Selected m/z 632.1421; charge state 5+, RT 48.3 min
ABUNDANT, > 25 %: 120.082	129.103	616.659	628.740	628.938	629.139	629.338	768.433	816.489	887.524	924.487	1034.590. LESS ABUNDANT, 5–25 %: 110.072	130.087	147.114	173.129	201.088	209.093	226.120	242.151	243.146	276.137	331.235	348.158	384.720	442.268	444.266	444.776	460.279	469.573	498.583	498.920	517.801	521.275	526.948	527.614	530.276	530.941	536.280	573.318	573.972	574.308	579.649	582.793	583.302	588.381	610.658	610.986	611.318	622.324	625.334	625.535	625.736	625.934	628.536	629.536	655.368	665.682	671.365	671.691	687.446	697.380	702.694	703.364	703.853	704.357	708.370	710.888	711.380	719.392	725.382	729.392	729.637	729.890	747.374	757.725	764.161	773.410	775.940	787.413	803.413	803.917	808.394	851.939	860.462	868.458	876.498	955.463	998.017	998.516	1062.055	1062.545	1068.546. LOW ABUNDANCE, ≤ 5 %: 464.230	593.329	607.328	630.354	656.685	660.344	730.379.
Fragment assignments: Imm-H = 110.072; Imm-F = 120.082; y1-H2O = 129.103; y1-NH3 = 130.087; y1 = 147.114; internal AE = 201.088; b2-NH3 = 226.120; internal LQ = 242.151; b2 = 243.146; internal QF = 276.137; y3 = 331.235; internal FAE = 348.158; y4-H2O = 442.268; y8 2+ = 444.266; y4 = 460.279; b11 3+ = 469.573; b12 3+ = 498.583; b12 3+ 13C = 498.920; y9 2+ = 517.801; b13 3+ = 536.280; y10-NH3 2+ = 573.318; b14 3+ = 573.972; b14 3+ 13C = 574.308; y5 = 588.381; b15 3+ = 616.659; precursor-H2O 5+ = 628.536; precursor-NH3 5+ = 628.740; precursor-NH3 5+ 13C = 628.938; precursor-NH3 5+ 13C2 = 629.139; precursor-NH3 5+ 13C3 = 629.338; y11 2+ = 655.368; b16 3+ = 665.682; y6 = 687.446; b11 2+ = 703.853; b17 3+ = 708.370; y12-NH3 2+ = 710.888; y12 2+ = 719.392; b12 2+ = 747.374; y13 2+ = 775.940; b13 2+ = 803.917; y7 = 816.489; b14-NH3 2+ = 851.939; b14 2+ = 860.462; y8 = 887.524; b15 2+ = 924.487; b16 2+ = 998.017; b16 2+ 13C = 998.516; y9 = 1034.590; b17 2+ = 1062.055
Likeliest peptide: NKEFEREKHAHSILQFQFAEVKEALK, probability 99%
Calculated monoisotopic mass: 3155.6516 Da; Backbone bonds with an ion: 15 of 25; Protein match: Leucine-rich repeat flightless-interacting protein 1 (LRRFIP1, Q32MZ4); Protein positions: 217-242; Order not fixed by the main ion series: N1-K2, E3-H11, A24-L25

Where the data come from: The sample is from Homo sapiens. The sample was digested using trypsin. Precursors were fragmented using HCD.